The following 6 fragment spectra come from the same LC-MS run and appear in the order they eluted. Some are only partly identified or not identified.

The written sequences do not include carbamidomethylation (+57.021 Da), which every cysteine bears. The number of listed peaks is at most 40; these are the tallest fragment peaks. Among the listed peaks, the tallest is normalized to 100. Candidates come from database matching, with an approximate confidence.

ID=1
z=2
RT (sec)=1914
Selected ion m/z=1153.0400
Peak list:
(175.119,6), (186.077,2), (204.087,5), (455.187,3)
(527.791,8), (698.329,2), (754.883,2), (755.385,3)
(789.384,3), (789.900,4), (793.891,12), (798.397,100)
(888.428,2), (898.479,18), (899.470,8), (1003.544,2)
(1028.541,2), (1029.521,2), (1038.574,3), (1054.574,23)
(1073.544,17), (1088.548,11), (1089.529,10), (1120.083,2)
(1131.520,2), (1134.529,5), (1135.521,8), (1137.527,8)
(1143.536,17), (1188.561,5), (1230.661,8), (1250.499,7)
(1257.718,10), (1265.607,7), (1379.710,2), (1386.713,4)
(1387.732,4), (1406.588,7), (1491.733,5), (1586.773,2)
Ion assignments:
| m/z | ion |
|---|---|
| 175.119 | y1 |
| 455.187 | internal PQGGD |
| 754.883 | y15++ |
| 755.385 | y15++ isotope |
| 789.384 | y16-H2O++ |
| 789.900 | y16-NH3++ |
| 798.397 | y16++ |
| 898.479 | y9 |
| 1054.574 | y10 |
| 1143.536 | precursor-H2O++ |
| 1250.499 | b13 |
| 1406.588 | b14 |
| 1491.733 | y15-NH3 |
Possible peptides: {"SANSFSDSPQGGDRPPLSSQGGR as its M+1 isotope": 0.60}

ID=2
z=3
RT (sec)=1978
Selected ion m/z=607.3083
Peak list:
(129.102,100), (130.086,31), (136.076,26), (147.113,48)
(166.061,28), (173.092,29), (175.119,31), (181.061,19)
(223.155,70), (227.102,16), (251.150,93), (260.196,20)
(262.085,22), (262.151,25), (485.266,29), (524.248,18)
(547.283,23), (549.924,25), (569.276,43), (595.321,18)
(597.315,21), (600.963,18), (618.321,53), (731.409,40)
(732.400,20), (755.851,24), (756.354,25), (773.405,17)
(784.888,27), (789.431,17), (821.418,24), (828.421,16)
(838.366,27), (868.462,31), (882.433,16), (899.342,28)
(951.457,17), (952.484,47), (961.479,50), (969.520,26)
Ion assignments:
| m/z | ion |
|---|---|
| 175.119 | y1 |
| 223.155 | a2 |
| 251.150 | b2 |
| 262.151 | y2 |
| 547.283 | y5 |
| 569.276 | y16+++ |
| 618.321 | y6 |
| 731.409 | y7 |
| 784.888 | y15++ |
| 838.366 | b8 |
| 868.462 | y8 |
| 951.457 | b9 |
Possible peptides: {"IHEDTAGNIHLAGVESR as its M+1 isotope": 0.99}
Elemental formula: C76H123N25O27 | Calculated mass: 1817.9020 Da

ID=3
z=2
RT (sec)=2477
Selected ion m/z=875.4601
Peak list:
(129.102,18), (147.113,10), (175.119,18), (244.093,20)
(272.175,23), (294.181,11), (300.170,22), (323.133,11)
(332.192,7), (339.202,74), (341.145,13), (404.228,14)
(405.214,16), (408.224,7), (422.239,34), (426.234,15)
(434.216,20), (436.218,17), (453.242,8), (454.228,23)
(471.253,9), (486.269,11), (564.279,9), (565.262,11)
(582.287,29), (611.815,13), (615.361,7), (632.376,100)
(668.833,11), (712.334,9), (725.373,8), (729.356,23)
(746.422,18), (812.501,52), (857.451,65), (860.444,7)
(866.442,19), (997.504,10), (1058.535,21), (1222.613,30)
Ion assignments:
| m/z | ion |
|---|---|
| 129.102 | y1-H2O |
| 147.113 | y1 |
| 272.175 | a2 |
| 300.170 | b2 |
| 332.192 | y3 |
| 453.242 | internal LNPQ |
| 611.815 | y11++ |
| 668.833 | y12++ |
| 725.373 | y13++ |
| 729.356 | b13-NH3++ |
| 860.444 | y8 |
| 866.442 | precursor-NH3++ |
| 997.504 | y9 |
| 1222.613 | y11 |
Possible peptides: {"WLLNPQHDDKGLGQK as its M+1 isotope": 0.99}
Elemental formula: C78H121N23O23 | Calculated mass: 1747.9006 Da

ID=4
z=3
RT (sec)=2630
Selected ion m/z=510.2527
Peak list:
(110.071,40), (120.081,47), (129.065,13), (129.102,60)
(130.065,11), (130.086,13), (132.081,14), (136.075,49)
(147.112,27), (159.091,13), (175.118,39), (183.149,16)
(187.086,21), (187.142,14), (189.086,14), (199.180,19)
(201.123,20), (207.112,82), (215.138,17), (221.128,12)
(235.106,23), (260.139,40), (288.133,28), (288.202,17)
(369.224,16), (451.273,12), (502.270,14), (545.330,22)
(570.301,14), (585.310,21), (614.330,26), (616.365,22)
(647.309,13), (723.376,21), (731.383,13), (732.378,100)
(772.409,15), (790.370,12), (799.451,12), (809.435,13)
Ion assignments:
| m/z | ion |
|---|---|
| 120.081 | imm. F |
| 129.102 | y1-H2O |
| 130.086 | y1-NH3 |
| 136.075 | imm. Y |
| 147.112 | y1 |
| 207.112 | a2 |
| 235.106 | b2 |
| 614.330 | y5 |
| 647.309 | y11++ |
| 799.451 | y7 |
Possible peptides: {"SFYAMEGKPLCPK as its M+1 isotope": 0.55}

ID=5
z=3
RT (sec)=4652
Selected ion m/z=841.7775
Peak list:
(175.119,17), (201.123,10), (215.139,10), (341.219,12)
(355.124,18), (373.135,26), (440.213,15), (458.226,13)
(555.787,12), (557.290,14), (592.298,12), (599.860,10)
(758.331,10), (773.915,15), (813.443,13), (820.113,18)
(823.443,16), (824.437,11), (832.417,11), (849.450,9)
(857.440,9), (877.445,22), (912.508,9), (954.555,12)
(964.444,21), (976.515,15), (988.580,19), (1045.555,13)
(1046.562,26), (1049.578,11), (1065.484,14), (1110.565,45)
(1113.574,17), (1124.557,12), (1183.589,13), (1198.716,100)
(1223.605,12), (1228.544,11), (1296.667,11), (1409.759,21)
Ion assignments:
| m/z | ion |
|---|---|
| 175.119 | y1 |
| 557.290 | y9++ |
| 592.298 | b11++ |
| 773.915 | b14++ |
| 813.443 | y7-CH4SO |
| 820.113 | precursor-CH4SO+++ |
| 823.443 | b15++ |
| 877.445 | y7 |
| 976.515 | y8 |
| 1049.578 | y9-CH4SO |
| 1113.574 | y9 |
| 1183.589 | b11 |
| 1296.667 | b12 |
| 1409.759 | b13 |
Possible peptides: {"VIRPDVACTNGIIHVIDDVM(+15.99)LR as its M+1 isotope": 0.90}
Elemental formula: C108H184N32O33S2 | Calculated mass: 2521.3145 Da

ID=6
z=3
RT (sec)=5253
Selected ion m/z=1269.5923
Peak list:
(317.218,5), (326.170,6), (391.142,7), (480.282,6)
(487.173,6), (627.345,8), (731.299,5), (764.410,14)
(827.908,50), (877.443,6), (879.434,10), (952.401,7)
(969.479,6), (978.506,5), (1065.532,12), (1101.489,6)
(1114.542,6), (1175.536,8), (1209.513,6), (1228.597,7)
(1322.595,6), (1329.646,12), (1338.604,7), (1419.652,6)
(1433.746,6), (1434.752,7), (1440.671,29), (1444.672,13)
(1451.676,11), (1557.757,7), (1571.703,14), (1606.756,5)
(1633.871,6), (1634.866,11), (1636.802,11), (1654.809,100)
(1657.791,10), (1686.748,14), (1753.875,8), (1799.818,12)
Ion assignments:
| m/z | ion |
|---|---|
| 317.218 | y3 |
| 326.170 | internal PID |
| 391.142 | b3-H2O |
| 480.282 | y4 |
| 627.345 | y5 |
| 764.410 | y6 |
| 827.908 | y14++ |
| 877.443 | y15++ |
| 879.434 | y7 |
| 952.401 | b8 |
| 978.506 | y8 |
| 1065.532 | y9 |
| 1209.513 | b10 |
| 1228.597 | y10 |
| 1322.595 | b11 |
| 1329.646 | y11 |
| 1444.672 | y12 |
| 1557.757 | y13 |
| 1636.802 | y14-H2O |
| 1654.809 | y14 |
| 1753.875 | y15 |
Possible peptides: {"FTCSVDEIQELMNQEDLVPIDTYSVDHFYLGK as its M+1 isotope": 0.45, "FTCSVDEIQELMN(+0.98)QEDLVPIDTYSVDHFYLGK": 0.35, "FTCSVDEIQELMNQ(+0.98)EDLVPIDTYSVDHFYLGK": 0.05}

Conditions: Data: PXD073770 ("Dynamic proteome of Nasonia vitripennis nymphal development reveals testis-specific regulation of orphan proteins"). organism=Nasonia vitripennis. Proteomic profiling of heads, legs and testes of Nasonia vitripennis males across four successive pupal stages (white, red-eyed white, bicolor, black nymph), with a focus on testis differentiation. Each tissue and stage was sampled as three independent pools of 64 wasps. For digestion, trypsin was used. Data were collected on Q Exactive HF.